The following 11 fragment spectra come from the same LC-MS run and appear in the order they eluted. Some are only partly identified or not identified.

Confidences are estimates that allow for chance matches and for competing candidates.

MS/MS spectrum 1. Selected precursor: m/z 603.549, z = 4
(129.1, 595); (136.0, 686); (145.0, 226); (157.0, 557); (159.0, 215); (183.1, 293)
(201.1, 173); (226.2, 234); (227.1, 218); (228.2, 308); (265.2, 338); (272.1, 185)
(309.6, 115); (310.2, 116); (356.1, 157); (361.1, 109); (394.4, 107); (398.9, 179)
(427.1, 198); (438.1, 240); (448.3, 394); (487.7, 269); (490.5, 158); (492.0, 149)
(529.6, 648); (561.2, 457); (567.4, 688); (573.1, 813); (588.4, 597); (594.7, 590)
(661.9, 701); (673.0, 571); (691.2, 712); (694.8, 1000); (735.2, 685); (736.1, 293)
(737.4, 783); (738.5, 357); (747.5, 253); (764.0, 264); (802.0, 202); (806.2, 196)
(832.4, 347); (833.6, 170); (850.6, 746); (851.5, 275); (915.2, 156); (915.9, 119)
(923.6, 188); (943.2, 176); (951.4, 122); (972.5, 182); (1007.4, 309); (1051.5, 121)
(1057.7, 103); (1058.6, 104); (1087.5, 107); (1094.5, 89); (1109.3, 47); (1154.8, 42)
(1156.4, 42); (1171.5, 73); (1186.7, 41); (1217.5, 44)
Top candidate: GSPIVQEPEEASEPKEESSPRK as its M+1 isotope [99%]
Modifications: none; Molecular formula: C101H164N28O40; Monoisotopic mass: 2409.1660 Da; Intensity explained: 24%
Explained peaks: 129.1 [y1-H2O]; 145.0 [b2]; 492.0 [y13^3+]; 567.4 [y15^3+]; 673.0 [y12^2+]; 737.4 [y13^2+]; 802.0 [y14^2+]; 832.4 [y7]; 833.6 [y7 isotope]; 850.6 [y15^2+]; 915.2 [y16^2+]; 1057.7 [y9]; 1186.7 [y10]

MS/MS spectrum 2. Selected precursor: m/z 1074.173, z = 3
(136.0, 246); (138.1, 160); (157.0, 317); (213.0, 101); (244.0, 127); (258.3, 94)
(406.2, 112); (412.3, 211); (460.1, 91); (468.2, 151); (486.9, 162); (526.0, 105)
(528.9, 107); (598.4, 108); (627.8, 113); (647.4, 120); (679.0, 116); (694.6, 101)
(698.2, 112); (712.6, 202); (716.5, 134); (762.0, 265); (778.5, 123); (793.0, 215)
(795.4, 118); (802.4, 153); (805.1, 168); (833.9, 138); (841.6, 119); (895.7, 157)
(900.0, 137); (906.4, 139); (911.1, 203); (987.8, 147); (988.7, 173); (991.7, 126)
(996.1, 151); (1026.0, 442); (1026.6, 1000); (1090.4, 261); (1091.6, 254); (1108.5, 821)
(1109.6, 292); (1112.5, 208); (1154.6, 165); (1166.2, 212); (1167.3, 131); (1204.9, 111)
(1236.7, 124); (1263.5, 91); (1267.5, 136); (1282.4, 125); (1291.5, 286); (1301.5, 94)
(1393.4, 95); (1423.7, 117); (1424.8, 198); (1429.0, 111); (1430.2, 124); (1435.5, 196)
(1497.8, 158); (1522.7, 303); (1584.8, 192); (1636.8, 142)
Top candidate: AYQETSGHLESGYVISGTCQPSEGNLVHQK as its M+1 isotope [90%]
Modifications: none; Molecular formula: C137H211N39O49S; Monoisotopic mass: 3218.4939 Da; Intensity explained: 33%
Explained peaks: 136.0 [imm(Y)]; 138.1 [y2^2+]; 258.3 [y2-NH3]; 412.3 [y3]; 712.6 [b13^2+]; 762.0 [b14^2+]; 778.5 [y7-NH3]; 793.0 [y15^2+]; 795.4 [y7]; 906.4 [y8-H2O]; 996.1 [y28^3+]; 1108.5 [y10]; 1109.6 [y10 isotope]; 1236.7 [y11]; 1423.7 [b13 or y13-NH3]; 1497.8 [y14]; 1522.7 [b14]; 1584.8 [y15]

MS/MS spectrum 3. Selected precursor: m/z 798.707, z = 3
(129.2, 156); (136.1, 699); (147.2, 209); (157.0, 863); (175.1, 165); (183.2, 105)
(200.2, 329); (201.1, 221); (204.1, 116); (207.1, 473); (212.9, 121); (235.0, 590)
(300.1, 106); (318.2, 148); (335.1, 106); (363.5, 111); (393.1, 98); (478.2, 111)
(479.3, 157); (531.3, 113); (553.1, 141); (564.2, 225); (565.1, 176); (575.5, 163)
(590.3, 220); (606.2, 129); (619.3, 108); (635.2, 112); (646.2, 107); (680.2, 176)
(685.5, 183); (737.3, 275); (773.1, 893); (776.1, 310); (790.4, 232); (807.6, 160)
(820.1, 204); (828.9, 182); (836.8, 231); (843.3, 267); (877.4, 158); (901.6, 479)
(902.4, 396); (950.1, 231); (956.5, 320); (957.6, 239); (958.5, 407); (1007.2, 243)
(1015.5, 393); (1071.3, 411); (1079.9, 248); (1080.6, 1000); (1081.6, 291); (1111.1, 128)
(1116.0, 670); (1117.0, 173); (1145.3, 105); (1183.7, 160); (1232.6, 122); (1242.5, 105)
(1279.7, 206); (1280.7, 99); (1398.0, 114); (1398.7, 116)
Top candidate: YAEDLEQPERDVATNMDQIR as its M+1 isotope [99%]
Modifications: none; Molecular formula: C99H157N29O38S; Monoisotopic mass: 2392.0965 Da; Intensity explained: 40%
Explained peaks: 136.1 [imm(Y)]; 157.0 [y1-H2O]; 175.1 [y1]; 207.1 [a2]; 235.0 [b2]; 479.3 [b4]; 531.3 [y4]; 773.1 [y13^2+]; 776.1 [y6]; 836.8 [y14^2+]; 877.4 [y7]; 901.6 [y15^2+]; 1015.5 [y17^2+]; 1079.9 [y18^2+]; 1116.0 [y19^2+]

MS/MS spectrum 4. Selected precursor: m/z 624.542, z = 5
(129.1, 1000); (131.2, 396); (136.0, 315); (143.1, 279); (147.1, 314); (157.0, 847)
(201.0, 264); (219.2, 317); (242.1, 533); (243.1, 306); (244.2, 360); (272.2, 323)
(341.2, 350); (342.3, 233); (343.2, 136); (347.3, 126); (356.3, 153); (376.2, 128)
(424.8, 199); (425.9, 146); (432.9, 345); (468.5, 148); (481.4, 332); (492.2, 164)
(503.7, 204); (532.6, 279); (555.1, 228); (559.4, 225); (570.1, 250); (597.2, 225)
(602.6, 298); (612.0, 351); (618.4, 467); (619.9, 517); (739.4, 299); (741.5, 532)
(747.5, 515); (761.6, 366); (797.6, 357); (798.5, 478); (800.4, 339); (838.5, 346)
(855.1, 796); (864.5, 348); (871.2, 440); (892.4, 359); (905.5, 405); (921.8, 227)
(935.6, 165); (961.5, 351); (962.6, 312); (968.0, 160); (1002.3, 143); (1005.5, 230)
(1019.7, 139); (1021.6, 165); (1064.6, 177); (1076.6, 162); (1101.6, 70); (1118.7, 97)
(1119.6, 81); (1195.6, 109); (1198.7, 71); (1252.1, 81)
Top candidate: LQIGDRLLAVNNTNLQDVRHEEAVASLK as its M+2 isotope [95%]
Modifications: none; Molecular formula: C133H226N42O44; Monoisotopic mass: 3115.6738 Da; Intensity explained: 27%
Explained peaks: 129.1 [y1-H2O]; 147.1 [y1]; 242.1 [b2]; 347.3 [y3]; 492.2 [y9^2+]; 532.6 [y14^3+]; 597.2 [b11^2+]; 741.5 [y13^2+]; 855.1 [y15^2+]; 864.5 [y23^3+]; 905.5 [y16^2+]; 921.8 [y25^3+]; 1002.3 [y27^3+]; 1019.7 [y18^2+]

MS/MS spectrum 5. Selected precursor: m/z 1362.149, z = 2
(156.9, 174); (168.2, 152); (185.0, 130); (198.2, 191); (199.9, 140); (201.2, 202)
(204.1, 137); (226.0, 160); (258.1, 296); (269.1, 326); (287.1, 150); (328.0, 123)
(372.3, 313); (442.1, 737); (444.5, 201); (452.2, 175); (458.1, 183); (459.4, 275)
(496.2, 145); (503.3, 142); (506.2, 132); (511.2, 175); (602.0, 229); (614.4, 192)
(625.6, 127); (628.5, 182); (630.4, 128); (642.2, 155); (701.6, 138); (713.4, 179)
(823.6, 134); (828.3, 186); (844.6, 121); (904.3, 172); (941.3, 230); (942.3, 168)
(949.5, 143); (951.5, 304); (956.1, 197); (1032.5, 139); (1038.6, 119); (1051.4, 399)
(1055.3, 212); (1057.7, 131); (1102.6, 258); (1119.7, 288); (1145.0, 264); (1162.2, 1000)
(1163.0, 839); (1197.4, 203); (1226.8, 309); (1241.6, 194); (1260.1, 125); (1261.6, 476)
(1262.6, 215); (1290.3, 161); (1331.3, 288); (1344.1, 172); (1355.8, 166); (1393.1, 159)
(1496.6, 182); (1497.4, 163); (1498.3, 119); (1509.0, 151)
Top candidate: AQSLPSEQPMGTFSPLTTSDTSSPQK as its M+1 isotope [90%]
Modifications: none; Molecular formula: C115H184N30O44S; Monoisotopic mass: 2721.2803 Da; Intensity explained: 28%
Explained peaks: 199.9 [b2]; 258.1 [y2-NH3]; 269.1 [b3-H2O]; 287.1 [b3]; 372.3 [y3]; 459.4 [y4]; 630.4 [y6-NH3]; 713.4 [b7]; 823.6 [b8-H2O]; 1051.4 [y10]; 1162.2 [y22^2+]; 1261.6 [y12]; 1262.6 [y12 isotope]

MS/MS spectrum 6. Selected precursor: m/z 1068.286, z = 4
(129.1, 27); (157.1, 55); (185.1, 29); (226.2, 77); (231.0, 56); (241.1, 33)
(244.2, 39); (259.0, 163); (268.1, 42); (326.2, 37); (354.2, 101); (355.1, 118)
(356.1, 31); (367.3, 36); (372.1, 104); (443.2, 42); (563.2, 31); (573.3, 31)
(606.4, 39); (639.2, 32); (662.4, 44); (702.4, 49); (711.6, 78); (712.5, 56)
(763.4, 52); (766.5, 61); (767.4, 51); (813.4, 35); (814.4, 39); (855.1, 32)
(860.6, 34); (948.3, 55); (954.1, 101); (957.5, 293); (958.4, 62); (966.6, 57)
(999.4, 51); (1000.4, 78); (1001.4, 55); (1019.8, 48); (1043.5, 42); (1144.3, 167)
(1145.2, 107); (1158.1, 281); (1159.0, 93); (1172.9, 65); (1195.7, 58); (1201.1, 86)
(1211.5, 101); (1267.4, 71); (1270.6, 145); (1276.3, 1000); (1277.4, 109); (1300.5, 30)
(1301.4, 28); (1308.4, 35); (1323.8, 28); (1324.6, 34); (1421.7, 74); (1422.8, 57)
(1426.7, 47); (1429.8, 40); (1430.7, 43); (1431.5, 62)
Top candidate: EELAPQEPQWSLPSKEMPGSLVNGLQPLPAHQENGFSPK as its M+3 isotope [80%]; else EELAPQEPQWSLPSKEMPGSLVN[Deamidated]GLQPLPAHQENGFSPK as its M+2 isotope [10%]
Explained peaks under the best match: 129.1 [y1-H2O]; 226.2 [y2-H2O]; 231.0 [a2]; 241.1 [b2-H2O]; 244.2 [y2]; 259.0 [b2]; 268.1 [y5^2+]; 354.2 [b3-H2O]; 355.1 [b3-NH3]; 356.1 [b3-NH3 isotope]; 372.1 [b3]; 443.2 [b4]; 606.4 [y11^2+]; 954.1 [y27^3+]; 1043.5 [y9]; 1144.3 [y22^2+]; 1211.5 [y11]; 1324.6 [y12]; 1421.7 [y13]; 1422.8 [y13 isotope]

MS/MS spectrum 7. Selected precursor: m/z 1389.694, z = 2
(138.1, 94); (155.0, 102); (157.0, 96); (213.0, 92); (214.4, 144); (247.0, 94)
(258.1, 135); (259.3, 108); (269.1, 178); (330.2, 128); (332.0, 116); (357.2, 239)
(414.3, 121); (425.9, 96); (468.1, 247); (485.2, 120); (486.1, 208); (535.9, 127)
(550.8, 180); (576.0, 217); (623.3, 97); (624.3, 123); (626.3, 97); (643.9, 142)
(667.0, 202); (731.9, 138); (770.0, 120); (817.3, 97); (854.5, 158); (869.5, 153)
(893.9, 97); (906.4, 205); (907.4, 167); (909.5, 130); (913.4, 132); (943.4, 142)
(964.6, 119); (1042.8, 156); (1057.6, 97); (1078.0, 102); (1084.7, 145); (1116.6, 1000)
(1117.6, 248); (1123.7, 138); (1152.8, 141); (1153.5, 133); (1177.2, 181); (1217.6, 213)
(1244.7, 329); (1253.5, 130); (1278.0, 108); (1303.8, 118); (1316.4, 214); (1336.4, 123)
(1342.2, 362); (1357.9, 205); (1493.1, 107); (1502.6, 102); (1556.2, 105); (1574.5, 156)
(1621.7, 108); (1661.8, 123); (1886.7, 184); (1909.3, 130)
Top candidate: QVQEVGLDGTETYLQPLSMSQNLAR as its M+1 isotope [90%]
Modifications: none; Molecular formula: C118H193N33O42S; Monoisotopic mass: 2776.3702 Da; Intensity explained: 26%
Explained peaks: 485.2 [b4]; 623.3 [b6-H2O]; 624.3 [b6-NH3]; 869.5 [b8]; 906.4 [y8]; 909.5 [b9-NH3]; 1116.6 [y10]; 1117.6 [y10 isotope]; 1244.7 [y11]; 1357.9 [y12]; 1661.8 [b15]

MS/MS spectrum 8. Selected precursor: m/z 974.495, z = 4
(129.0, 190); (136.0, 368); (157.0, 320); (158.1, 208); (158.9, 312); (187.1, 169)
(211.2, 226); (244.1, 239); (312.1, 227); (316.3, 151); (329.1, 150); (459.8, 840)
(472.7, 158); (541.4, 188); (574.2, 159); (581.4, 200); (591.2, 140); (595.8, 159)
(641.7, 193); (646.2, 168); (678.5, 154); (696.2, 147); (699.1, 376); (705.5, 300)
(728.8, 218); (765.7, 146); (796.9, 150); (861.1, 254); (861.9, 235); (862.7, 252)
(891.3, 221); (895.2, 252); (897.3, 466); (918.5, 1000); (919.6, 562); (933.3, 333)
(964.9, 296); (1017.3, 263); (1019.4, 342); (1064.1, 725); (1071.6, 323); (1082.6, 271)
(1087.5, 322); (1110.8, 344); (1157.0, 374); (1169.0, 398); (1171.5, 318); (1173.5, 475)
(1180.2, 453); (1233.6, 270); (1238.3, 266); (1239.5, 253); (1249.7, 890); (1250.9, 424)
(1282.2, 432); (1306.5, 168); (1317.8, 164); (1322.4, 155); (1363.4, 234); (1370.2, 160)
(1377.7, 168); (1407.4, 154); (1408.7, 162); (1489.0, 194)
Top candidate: GEGLYADPYGLLHEGRLSLAAAAGDPFAYPGAGGLYKR as its M+1 isotope [90%]
Modifications: none; Molecular formula: C178H265N47O52; Monoisotopic mass: 3892.9537 Da; Intensity explained: 36%
Explained peaks: 136.0 [imm(Y)]; 157.0 [y1-H2O]; 158.9 [a2]; 187.1 [b2]; 244.1 [b3]; 329.1 [a4]; 459.8 [y9^2+]; 541.4 [y10^2+]; 591.2 [b6]; 699.1 [y13^2+]; 728.8 [b21^3+]; 918.5 [y9]; 919.6 [y9 isotope]; 964.9 [b18^2+]; 1180.2 [y34^3+]; 1249.7 [b12 or b25^2+]; 1407.4 [b28^2+]; 1489.0 [b29^2+]

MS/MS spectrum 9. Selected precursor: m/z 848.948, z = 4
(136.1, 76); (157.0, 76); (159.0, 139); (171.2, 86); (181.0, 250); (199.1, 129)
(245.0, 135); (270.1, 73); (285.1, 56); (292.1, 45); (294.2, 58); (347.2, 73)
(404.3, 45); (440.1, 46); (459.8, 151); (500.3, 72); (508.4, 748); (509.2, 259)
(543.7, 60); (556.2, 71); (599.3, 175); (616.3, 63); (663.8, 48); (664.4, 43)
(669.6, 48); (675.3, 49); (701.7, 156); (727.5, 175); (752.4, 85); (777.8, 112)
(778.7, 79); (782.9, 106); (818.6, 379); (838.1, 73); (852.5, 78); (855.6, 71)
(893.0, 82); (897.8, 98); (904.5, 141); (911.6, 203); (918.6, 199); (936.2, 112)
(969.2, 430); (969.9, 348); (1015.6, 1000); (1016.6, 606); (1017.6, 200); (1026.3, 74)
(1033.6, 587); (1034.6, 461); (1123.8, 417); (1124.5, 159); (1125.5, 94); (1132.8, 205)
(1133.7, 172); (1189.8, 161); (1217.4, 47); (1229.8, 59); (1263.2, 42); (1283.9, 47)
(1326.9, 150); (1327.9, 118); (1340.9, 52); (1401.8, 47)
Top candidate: LRTEVKPMMSLDYAWDEPTLPPFITLTVK as its M+1 isotope [99%]
Modifications: none; Molecular formula: C157H247N35O44S2; Monoisotopic mass: 3390.7608 Da; Intensity explained: 59%
Explained peaks: 136.1 [imm(Y)]; 159.0 [imm(W)]; 270.1 [b2]; 347.2 [y3]; 459.8 [y8^2+]; 500.3 [b4]; 508.4 [y9^2+]; 599.3 [b5]; 701.7 [b12^2+]; 727.5 [b6]; 782.9 [b13^2+]; 818.6 [b14^2+]; 911.6 [b15^2+]; 918.6 [y8]; 969.2 [b16^2+]; 1015.6 [y9]; 1016.6 [y9 isotope]; 1033.6 [b17^2+]; 1123.8 [b19-H2O^2+]; 1132.8 [b19^2+]; 1229.8 [y11]; 1326.9 [y12]; 1327.9 [y12 isotope]; 1401.8 [b12]

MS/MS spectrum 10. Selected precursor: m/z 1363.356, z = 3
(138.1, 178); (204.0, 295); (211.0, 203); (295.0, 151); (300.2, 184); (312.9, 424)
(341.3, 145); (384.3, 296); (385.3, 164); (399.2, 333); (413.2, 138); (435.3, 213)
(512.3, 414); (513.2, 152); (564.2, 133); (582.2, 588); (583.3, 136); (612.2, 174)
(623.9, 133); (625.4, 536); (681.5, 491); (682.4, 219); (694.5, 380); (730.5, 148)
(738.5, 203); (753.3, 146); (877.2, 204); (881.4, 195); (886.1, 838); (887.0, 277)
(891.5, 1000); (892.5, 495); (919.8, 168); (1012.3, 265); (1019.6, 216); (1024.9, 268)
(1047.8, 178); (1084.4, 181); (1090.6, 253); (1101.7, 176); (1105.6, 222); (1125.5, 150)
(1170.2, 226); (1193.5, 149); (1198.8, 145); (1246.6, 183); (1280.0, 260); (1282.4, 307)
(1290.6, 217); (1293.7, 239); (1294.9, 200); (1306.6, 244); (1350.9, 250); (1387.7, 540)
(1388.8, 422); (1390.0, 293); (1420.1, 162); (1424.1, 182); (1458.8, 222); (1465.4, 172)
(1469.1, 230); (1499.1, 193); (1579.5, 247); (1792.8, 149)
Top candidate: IDLAVLLGKTPSSM[Oxidation]ENDSSNLDPSQAPSLAQPLVFSNSK as its M+1 isotope [85%]
Modifications: oxidation on M14; Molecular formula: C176H288N46O63S; Monoisotopic mass: 4086.0467 Da; Intensity explained: 52%
Explained peaks: 341.3 [y6^2+]; 413.2 [b4]; 435.3 [y4]; 512.3 [b5]; 513.2 [b5 isotope]; 564.2 [y5-H2O]; 582.2 [y5]; 583.3 [y5 isotope]; 625.4 [b6]; 681.5 [y6]; 682.4 [y6 isotope]; 694.5 [y13^2+]; 738.5 [b7]; 886.1 [y17^2+]; 891.5 [y8]; 892.5 [y8 isotope]; 1019.6 [y9]; 1090.6 [y10]; 1101.7 [b21^2+]; 1198.8 [b23-H2O^2+]; 1290.6 [y12]; 1350.9 [b26^2+]; 1387.7 [y13]; 1388.8 [y13 isotope]; 1458.8 [y14]; 1499.1 [b29^2+]

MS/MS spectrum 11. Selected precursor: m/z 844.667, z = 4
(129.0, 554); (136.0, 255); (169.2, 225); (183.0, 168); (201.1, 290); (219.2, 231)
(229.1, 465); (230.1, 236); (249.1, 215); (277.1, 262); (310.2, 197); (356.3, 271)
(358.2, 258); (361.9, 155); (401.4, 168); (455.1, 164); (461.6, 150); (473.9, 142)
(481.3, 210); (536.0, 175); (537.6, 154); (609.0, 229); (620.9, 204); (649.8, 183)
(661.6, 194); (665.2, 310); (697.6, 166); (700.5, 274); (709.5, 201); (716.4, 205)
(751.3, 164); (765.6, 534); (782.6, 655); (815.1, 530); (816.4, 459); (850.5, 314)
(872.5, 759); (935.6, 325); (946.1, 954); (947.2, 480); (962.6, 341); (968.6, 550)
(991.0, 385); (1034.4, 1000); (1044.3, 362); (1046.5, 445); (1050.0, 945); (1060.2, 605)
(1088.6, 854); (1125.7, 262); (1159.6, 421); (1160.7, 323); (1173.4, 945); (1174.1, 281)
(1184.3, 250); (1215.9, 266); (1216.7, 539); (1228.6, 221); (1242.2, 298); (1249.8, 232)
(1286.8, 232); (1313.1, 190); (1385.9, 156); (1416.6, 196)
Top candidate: LDEDSLTKQPEEVFDVLEKLGEGSYGSVYK as its M+1 isotope [98%]
Modifications: none; Molecular formula: C150H232N34O54; Monoisotopic mass: 3373.6453 Da; Intensity explained: 48%
Explained peaks: 129.0 [y1-H2O]; 136.0 [imm(Y)]; 201.1 [a2]; 229.1 [b2]; 277.1 [y5^2+]; 310.2 [y2]; 358.2 [b3]; 455.1 [b4-H2O]; 716.4 [y6]; 765.6 [y14^2+]; 782.6 [y21^3+]; 815.1 [y15^2+]; 816.4 [b14^2+]; 872.5 [y16^2+]; 946.1 [y17^2+]; 968.6 [y26^3+]; 1044.3 [b18^2+]; 1046.5 [y10]; 1060.2 [y19^2+]; 1159.6 [y11]; 1160.7 [y11 isotope]; 1173.4 [y21^2+]; 1286.8 [b23^2+]; 1385.9 [b12]; 1416.6 [y13]

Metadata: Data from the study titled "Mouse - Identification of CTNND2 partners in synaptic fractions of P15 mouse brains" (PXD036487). The sample is from Mus musculus. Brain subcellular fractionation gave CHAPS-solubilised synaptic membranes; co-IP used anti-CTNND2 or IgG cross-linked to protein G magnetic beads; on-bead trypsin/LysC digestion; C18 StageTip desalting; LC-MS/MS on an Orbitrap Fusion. Sample conditions: strain: Swiss; material: brain synaptic membrane fraction; time: postnatal day 15. Digestion enzyme: trypsin. The measurements used Orbitrap Fusion as the mass spectrometer and HCD for fragmentation. Fragments were measured at unit resolution, so match them within 0.5 m/z.